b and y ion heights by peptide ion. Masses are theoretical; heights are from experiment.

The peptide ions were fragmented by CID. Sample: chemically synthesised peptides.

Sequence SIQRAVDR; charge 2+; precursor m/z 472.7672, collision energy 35
<175.1190, 92> "y1"
<201.1234, 63> "b2"
<243.1452, 2> "b4++"
<278.6637, 1> "b5++"
<290.1459, 3> "y2"
<308.6799, 3> "y5++"
<328.1979, 2> "b6++"
<329.1819, 2> "b3"
<372.7092, 53> "y6++"
<389.2143, 6> "y3"
<429.2512, 9> "y7++"
<460.2514, 14> "y4"
<485.2831, 5> "b4"
<556.3202, 3> "b5"
<616.3525, 8> "y5"
<655.3886, 5> "b6"
<744.4111, 100> "y6"
<770.4155, 46> "b7"
<857.4952, 1> "y7"

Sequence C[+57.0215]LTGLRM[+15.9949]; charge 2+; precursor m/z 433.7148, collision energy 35
<166.0532, 4> "y1"
<274.1220, 38> "b2"
<297.1574, 3> "y5++"
<322.1544, 10> "y2"
<351.1918, 2> "b6++"
<353.6995, 1> "y6++"
<375.1697, 16> "b3"
<435.2384, 1> "y3"
<492.2599, 28> "y4"
<545.2752, 3> "b5"
<593.3076, 100> "y5"
<701.3763, 8> "b6"
<706.3916, 1> "y6"

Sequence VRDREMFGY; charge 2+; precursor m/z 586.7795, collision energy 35
<182.0812, 19> "y1"
<239.1026, 56> "y2"
<256.1768, 20> "b2"
<264.1561, 7> "b4++"
<328.6774, 37> "b5++"
<371.2037, 83> "b3"
<386.1711, 16> "y3"
<394.1976, 14> "b6++"
<459.1947, 5> "y7++"
<467.7318, 27> "b7++"
<517.2115, 7> "y4"
<527.3049, 19> "b4"
<537.2453, 20> "y8++"
<646.2542, 1> "y5"
<656.3475, 8> "b5"
<787.3879, 1> "b6"
<802.3552, 96> "y6"
<917.3822, 100> "y7"
<934.4564, 1> "b7"
<991.4778, 6> "b8"

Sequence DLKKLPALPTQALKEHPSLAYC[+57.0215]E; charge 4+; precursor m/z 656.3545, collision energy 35
<200.1356, 1> "b5+++"
<229.1183, 6> "b2"
<243.1577, 1> "b4++"
<256.1656, 1> "b7+++"
<293.8603, 1> "b8+++"
<308.0911, 66> "y2"
<326.2112, 3> "b9+++"
<348.2262, 2> "b6++"
<357.2133, 2> "b3"
<402.5799, 2> "b11+++"
<426.2590, 19> "b12+++"
<440.2867, 36> "b8++"
<449.5518, 1> "y11+++"
<463.9536, 4> "b13+++"
<471.1544, 24> "y3"
<473.2309, 3> "y12+++"
<485.3082, 8> "b4"
<488.7133, 7> "y8++"
<488.8131, 7> "b9++"
<506.6520, 3> "b14+++"
<515.9171, 3> "y13+++"
<539.3370, 34> "b10++"
<542.1915, 15> "y4"
<549.5996, 7> "y14+++"
<549.6662, 7> "b15+++"
<553.2346, 5> "y9++"
<581.9506, 32> "y15+++"
<595.3525, 28> "b16+++"
<598.3923, 25> "b5"
<603.3663, 24> "b11++"
<627.7034, 37> "b17+++"
<638.8848, 57> "b12++"
<643.3243, 10> "y17+++"
<675.6752, 8> "y18+++"
<694.4088, 29> "b19+++"
<695.4268, 52> "b13++"
<695.4450, 52> "b6"
<742.3076, 8> "y6"
<756.0682, 9> "y20+++"
<759.4743, 8> "b14++"
<766.4822, 92> "b7"
<798.7665, 44> "y21+++"
<836.4612, 4> "y22+++"
<839.3604, 22> "y7"
<872.4222, 100> "y15++"
<879.5662, 49> "b8"
<892.5251, 22> "b16++"
<928.9642, 7> "y16++"
<964.4827, 3> "y17++"
<976.4193, 2> "y8"
<976.6190, 2> "b9"
<984.5675, 2> "b18++"
<1069.5511, 2> "y19++"
<1076.6281, 2> "b20++"
<1077.6666, 5> "b10"
<1105.4619, 3> "y9"
<1133.5986, 1> "y20++"
<1158.1597, 2> "b21++"
<1197.6461, 1> "y21++"
<1205.7252, 1> "b11"
<1233.5569, 1> "y10"
<1276.7623, 1> "b12"
<1389.8464, 1> "b13"
<1545.7366, 1> "y13"

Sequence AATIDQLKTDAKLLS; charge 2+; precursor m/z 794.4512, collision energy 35
<244.1292, 4> "b3"
<332.2180, 1> "y3"
<357.2133, 2> "b4"
<374.2160, 1> "y7++"
<421.2425, 2> "b8++"
<438.2635, 1> "y8++"
<460.3130, 7> "y4"
<472.2402, 3> "b5"
<529.2798, 7> "b10++"
<531.3501, 11> "y5"
<600.2988, 11> "b6"
<616.3483, 7> "y11++"
<628.8459, 5> "b12++"
<646.3770, 7> "y6"
<685.3879, 64> "b13++"
<713.3828, 13> "b7"
<723.4141, 25> "y13++"
<741.9299, 100> "b14++"
<747.4247, 14> "y7"
<841.4778, 4> "b8"
<875.5197, 10> "y8"
<942.5255, 5> "b9"
<988.6037, 6> "y9"
<1057.5524, 20> "b10"
<1116.6624, 5> "y10"
<1128.5895, 13> "b11"
<1231.6892, 8> "y11"
<1256.6844, 12> "b12"
<1344.7733, 1> "y12"
<1369.7686, 1> "b13"

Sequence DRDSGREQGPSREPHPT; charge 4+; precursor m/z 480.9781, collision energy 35
<194.0848, 1> "b3++"
<217.1183, 8> "y2"
<226.1186, 1> "y4++"
<246.1294, 1> "y6+++"
<266.1115, 1> "b5++"
<272.1353, 1> "b2"
<275.1401, 1> "y7+++"
<307.4910, 1> "y8+++"
<315.4775, 1> "b8+++"
<326.4982, 1> "y9+++"
<344.1621, 1> "b6++"
<354.1772, 1> "y3"
<369.1844, 1> "y10+++"
<387.1623, 3> "b3"
<408.6834, 1> "b7++"
<447.8800, 4> "b12+++"
<451.2299, 3> "y4"
<460.7329, 1> "y8++"
<464.2322, 1> "y12+++"
<474.1943, 1> "b4"
<483.2394, 1> "y13+++"
<489.2436, 1> "y9++"
<501.2234, 1> "b9++"
<512.2501, 6> "y14+++"
<531.2158, 9> "b5"
<549.7498, 1> "b10++"
<553.2729, 1> "y10++"
<568.9314, 100> "b15+++"
<580.2725, 1> "y5"
<593.2658, 1> "b11++"
<601.2823, 1> "b16+++"
<602.6261, 1> "y16+++"
<617.7942, 1> "y11++"
<671.3163, 1> "b12++"
<687.3169, 1> "b6"
<735.8376, 1> "b13++"
<736.3737, 1> "y6"
<784.3640, 1> "b14++"
<816.3595, 1> "b7"
<823.4057, 1> "y7"
<825.3849, 1> "y15++"
<901.4199, 1> "b16++"
<903.4355, 1> "y16++"
<920.4584, 1> "y8"
<944.4180, 1> "b8"
<977.4799, 1> "y9"
<1001.4395, 1> "b9"

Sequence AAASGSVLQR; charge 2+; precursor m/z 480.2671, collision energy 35
<143.0815, 8> "b2"
<175.1190, 14> "y1"
<214.1186, 20> "b3"
<301.1506, 26> "b4"
<303.1775, 31> "y2"
<330.1954, 4> "y6++"
<358.1721, 13> "b5"
<373.7114, 5> "y7++"
<409.2299, 100> "y8++"
<416.2616, 52> "y3"
<444.7485, 17> "y9++"
<445.2041, 17> "b6"
<515.3300, 22> "y4"
<544.2725, 18> "b7"
<602.3621, 36> "y5"
<657.3566, 18> "b8"
<659.3835, 76> "y6"
<746.4155, 70> "y7"
<785.4152, 18> "b9"
<817.4526, 44> "y8"
<888.4897, 1> "y9"